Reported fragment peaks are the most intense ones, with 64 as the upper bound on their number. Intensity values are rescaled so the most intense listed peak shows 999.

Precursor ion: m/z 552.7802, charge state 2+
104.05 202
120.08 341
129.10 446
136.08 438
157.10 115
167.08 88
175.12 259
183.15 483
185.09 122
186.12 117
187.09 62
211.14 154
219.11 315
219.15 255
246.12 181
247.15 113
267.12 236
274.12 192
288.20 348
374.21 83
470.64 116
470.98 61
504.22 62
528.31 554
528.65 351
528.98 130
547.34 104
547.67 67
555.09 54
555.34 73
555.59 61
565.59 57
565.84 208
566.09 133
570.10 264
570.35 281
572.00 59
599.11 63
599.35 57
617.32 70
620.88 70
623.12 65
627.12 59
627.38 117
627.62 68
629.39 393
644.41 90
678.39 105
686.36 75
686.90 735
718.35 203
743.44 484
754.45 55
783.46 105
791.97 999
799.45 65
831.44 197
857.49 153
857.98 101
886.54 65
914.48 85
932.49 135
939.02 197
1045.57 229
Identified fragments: 175.12 -> y1 +R | 504.22 -> y4 +ECP | 718.35 -> y6 +TL | 831.44 -> y7 +L | 274.12 -> b2 +SW | 246.12 -> a2
Assignment: SWLTLECPR - 90%
Mods: none | Elemental formula: C49H77N13O14S | Explained intensity: 9% | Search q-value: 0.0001 | Taxon: Akkermansia muciniphila

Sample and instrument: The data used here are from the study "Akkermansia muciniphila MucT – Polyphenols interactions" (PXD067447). Organism of origin: Akkermansia muciniphila ATCC BAA-835. Conditions of this sample: strain: MucT (ATCC BAA-835); material: cells; medium: basal medium; treatment: vehicle control; time: 21 h. Proteolysis: trypsin. Spectra were acquired by HCD fragmentation; the instrument was Orbitrap Exploris 480.